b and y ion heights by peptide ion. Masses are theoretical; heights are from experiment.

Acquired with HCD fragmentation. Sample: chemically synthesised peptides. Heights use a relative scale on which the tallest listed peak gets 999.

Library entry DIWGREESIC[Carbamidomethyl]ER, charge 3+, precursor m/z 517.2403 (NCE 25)
175.119 7 y1
229.118 61 b2
232.600 4 y3^2
289.142 4 y4^2
304.162 3 y2
332.658 2 y5^2
415.198 7 b3
464.192 34 y3
539.751 3 y8^2
568.262 193 y9^2
577.276 8 y4
661.301 999 y10^2
664.308 24 y5
886.405 7 b7
973.437 8 b8

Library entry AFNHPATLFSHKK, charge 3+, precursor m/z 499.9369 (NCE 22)
147.113 43 y1
219.113 148 b2
275.208 36 y2
323.687 112 y5^2
380.229 55 y6^2
470.215 47 b4
499.299 196 y4
514.798 313 y9^2
583.327 305 y10^2
640.349 999 y11^2
646.367 312 y5
676.349 153 b12^2
713.883 237 y12^2
739.352 123 b7
852.436 146 b8
1028.589 44 y9

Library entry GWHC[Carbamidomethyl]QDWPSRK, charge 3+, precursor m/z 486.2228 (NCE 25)
147.113 10 y1
244.108 60 b2
244.153 234 y4^2
337.193 228 y5^2
381.167 63 b3
390.246 89 y3
392.645 56 b6^2
485.685 74 b7^2
487.299 999 y4
538.751 92 y8^2
607.280 333 y9^2
655.778 10 b10^2
669.256 18 b5
673.378 81 y5
784.283 402 b6
788.405 15 y6
970.362 65 b7

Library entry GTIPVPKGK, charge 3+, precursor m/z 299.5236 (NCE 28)
147.113 21 y1
159.076 74 b2
204.134 152 y2
215.145 46 y4^2
264.679 6 y5^2
272.160 5 b3
313.205 187 y6^2
332.229 86 y3
369.213 3 b4
369.747 5 y7^2
429.282 999 y4
528.350 112 y5
625.403 125 y6

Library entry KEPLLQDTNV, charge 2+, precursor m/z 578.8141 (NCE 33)
118.086 603 y1
232.129 999 y2
258.145 731 b2
291.186 92 b5^2
333.177 156 y3
355.216 121 b6^2
412.729 85 b7^2
448.204 88 y4
463.253 178 b8^2
468.282 904 b4
520.275 27 b9^2
576.262 130 y5
581.366 987 b5
689.346 46 y6
709.424 392 b6
802.430 18 y7
824.451 379 b7
899.483 141 y8
925.499 226 b8
1039.542 239 b9

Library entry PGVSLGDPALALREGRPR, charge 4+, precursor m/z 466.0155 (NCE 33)
155.081 323 b2
175.119 12 y1
243.151 147 y4^2
254.150 94 b3
272.172 34 y2
341.182 69 b4
356.553 18 y9^3
385.723 6 y6^2
412.583 772 y11^3
442.265 17 y7^2
450.925 28 y12^3
454.266 32 b5
469.932 74 y13^3
477.783 84 y8^2
485.294 17 y4
507.627 89 y14^3
511.287 9 b6
530.630 11 b16^3
534.325 182 y9^2
536.637 98 y15^3
569.660 11 y16^3
569.844 208 y10^2
588.667 16 y17^3
618.370 999 y11^2
626.314 146 b7
675.884 83 y12^2
704.394 558 y13^2
760.936 95 y14^2
795.442 29 b16^2
804.452 248 y15^2